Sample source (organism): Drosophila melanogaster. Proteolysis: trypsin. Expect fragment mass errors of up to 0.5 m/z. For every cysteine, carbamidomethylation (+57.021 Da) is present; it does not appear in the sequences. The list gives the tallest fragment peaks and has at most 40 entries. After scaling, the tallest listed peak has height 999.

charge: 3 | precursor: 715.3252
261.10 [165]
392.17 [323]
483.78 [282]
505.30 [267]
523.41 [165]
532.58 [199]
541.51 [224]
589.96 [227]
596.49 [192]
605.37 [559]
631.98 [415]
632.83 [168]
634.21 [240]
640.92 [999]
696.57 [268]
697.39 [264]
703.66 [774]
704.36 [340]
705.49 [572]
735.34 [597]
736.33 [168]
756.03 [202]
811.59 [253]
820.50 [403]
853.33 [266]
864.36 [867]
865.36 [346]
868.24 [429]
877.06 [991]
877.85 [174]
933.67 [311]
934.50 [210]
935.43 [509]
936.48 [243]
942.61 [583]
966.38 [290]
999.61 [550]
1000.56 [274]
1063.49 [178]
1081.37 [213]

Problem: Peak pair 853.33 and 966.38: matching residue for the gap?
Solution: The separation is 113.05, consistent with leucine or isoleucine (L/I) at residue mass 113.08.

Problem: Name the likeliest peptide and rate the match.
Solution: KFDM(ox)NSNIDQAETEIMNK
Est. probability: 0.99

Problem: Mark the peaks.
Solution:
  261.10 y(2)
  392.17 y(3)
  483.78 b(8) 2+
  505.30 y(4)
  523.41 y(9)-H2O 2+
  541.51 b(9) 2+
  589.96 y(10) 2+
  605.37 b(10) 2+
  631.98 b(11)-H2O 2+
  634.21 y(5) or b(5)-H2O
  640.92 b(11) 2+
  703.66 y(12) 2+
  705.49 b(12) 2+
  735.34 y(6)
  736.33 y(6) 13C
  756.03 b(13) 2+
  820.50 b(14) 2+
  853.33 b(7)
  864.36 y(7)
  865.36 y(7) 13C
  877.06 b(15) 2+
  935.43 y(8)
  936.48 y(8) 13C
  942.61 b(16) 2+
  966.38 b(8)
  999.61 b(17) 2+
  1063.49 y(9)
  1081.37 b(9)